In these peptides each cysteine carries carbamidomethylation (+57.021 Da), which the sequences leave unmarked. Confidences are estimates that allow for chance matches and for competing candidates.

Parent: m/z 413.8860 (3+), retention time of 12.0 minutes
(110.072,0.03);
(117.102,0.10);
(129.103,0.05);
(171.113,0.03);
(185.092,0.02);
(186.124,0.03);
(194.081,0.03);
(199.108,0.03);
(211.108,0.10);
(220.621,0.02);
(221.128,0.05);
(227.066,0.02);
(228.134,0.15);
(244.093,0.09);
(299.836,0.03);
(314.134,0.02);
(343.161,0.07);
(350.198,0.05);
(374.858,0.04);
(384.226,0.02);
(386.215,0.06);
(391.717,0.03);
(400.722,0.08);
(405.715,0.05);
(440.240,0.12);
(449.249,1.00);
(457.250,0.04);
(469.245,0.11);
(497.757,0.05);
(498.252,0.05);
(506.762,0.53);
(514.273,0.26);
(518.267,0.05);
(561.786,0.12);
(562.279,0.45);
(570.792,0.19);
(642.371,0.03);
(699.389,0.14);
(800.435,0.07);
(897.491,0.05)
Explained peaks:
y4 386.22
y5 457.25
y6 514.27
y7 642.37
y8 699.39
y8(2+) 350.20
y9 800.44
y9(2+) 400.72
y10 897.49
y10(2+) 449.25
y10(3+) 299.84
y11(2+) 506.76
y12(2+) 570.79
b2 228.13
b3 343.16
y9-H2O(2+) 391.72
y10-H2O(2+) 440.24
y11-H2O(2+) 497.76
y11-NH3(2+) 498.25
y12-H2O(2+) 561.79
y12-NH3(2+) 562.28
b2-NH3 211.11
int. PT-CO 171.11
int. GK 186.12
int. PT 199.11
int. QD 244.09
int. DPT 314.13
int. PTGK 384.23
Interpretation: VQDPTGKGAGGPR (0.99)
Chemical formula: C51H86N18O18
Theoretical neutral mass: 1238.6367 Da
Matched intensity: 87%
Cleavages seen: 9 of 12
Order taken from the database: G10-R13

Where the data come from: Fragmentation by HCD. Source: synthetic peptides.